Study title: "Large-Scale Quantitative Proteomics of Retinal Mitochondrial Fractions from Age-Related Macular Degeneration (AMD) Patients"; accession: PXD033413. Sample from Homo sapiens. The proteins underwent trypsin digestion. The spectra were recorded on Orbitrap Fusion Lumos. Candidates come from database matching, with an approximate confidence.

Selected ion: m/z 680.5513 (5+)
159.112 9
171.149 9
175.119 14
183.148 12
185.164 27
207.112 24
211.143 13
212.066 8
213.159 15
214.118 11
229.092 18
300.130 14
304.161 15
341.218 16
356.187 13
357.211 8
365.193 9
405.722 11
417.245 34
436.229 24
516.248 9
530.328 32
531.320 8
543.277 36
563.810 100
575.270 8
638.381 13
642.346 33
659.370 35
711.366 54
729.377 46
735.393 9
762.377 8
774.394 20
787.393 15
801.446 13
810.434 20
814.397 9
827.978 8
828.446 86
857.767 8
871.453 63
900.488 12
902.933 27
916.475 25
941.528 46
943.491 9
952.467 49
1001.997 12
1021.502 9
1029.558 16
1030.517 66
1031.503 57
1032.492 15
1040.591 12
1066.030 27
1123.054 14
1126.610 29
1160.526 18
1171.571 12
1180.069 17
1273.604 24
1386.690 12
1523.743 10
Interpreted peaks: 828.446 b8 | 1030.517 y18(2+) | 871.453 y7 | 711.366 b7-18 | 952.467 y16(2+) | 729.377 b7 | 941.528 b9 | 543.277 b5 | 659.370 y5 | 417.245 y3 | 642.346 b6 | 530.328 y4 | 185.164 int. VL-28 | 902.933 y15(2+) | 1066.030 y19(2+) | 1273.604 y10 | 436.229 y7(2+) | 810.434 b8-18 | 774.394 y6 | 1160.526 y9 | 229.092 int. NN | 1180.069 y21(2+) | 304.161 y2 | 213.159 int. VL | 175.119 y1 | 1123.054 y20(2+) | 300.130 int. NNA | 356.187 b7-18(2+) | 1001.997 y17(2+) | 1386.690 y11 | 1040.591 b10 | 1171.571 y21-17(2+) | 405.722 b8-18(2+) | 214.118 int. VN | 1523.743 y12 | 1021.502 y18-18(2+) | 516.248 y8(2+) | 365.193 b7(2+) | 357.211 b3 | 857.767 y23(3+) | 762.377 y12(2+)
Top hit: KEVGEVSVLVNNAGVVSGHHLLEC(+57.02)PDELIER
Conf.: firm
Modifications: carbamidomethylation on C24; Monoisotopic mass: 3397.7300 Da; Error: -2.9 ppm; Order taken from the database: K1-V3, G4-E5, S17-H19